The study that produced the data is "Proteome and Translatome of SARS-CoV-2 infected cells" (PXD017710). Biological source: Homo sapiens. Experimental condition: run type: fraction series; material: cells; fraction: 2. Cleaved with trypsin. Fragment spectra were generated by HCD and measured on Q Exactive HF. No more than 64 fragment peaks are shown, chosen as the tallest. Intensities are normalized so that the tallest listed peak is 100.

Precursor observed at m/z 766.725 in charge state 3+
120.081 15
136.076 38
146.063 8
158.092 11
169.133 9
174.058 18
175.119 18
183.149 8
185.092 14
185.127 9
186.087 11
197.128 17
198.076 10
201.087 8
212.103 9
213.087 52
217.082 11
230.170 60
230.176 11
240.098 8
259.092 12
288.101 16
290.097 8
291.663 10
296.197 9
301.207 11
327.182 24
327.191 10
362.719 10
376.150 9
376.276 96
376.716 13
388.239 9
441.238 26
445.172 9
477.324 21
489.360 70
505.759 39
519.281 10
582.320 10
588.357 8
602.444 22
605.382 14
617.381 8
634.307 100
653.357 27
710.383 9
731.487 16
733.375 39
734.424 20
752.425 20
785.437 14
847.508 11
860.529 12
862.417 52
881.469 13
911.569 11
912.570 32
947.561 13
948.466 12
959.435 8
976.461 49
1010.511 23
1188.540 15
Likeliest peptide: [TMT6plex]-ASMDVENPDYSEEILK[TMT6plex] (prob. 99%)
Elemental formula: C94[13C]8H162N20[15N]2O35S
Monoisotopic mass: 2297.1503 Da
Cleavages seen: 14 of 15
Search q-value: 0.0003
Protein match: U3 small nucleolar RNA-associated protein 6 homolog (UTP6, Q9NYH9)
Protein positions: 203-218
Residues the ladder does not order: P8-D9
Assigned peaks: y1 376.276, y2 489.360, y3 602.444, y4 731.487, y5 860.529, y6 947.561, b1 301.207, b2 388.239, b3 519.281, b4 634.307, b5 733.375, b6 862.417, b7 976.461, b9 1188.540, b7-NH3 959.435, a7 948.466, int(PD-CO) 185.092, int(NP) 212.103, int(PD) 213.087, int(SE) 217.082, int(EE) 259.092, int(PDY) 376.150, Imm-Y 136.076, cleaved tag 230.170
Probable second peptide in the scan: [TMT6plex]-HSQAVEELAEQLEQTK[TMT6plex], charge 3, m/z 766.75; its peaks: y2 477.324, b3 582.320, y3 605.382, b4 653.357, y4 734.424, b5 752.425, y5 847.508, b6 881.469, b7 1010.511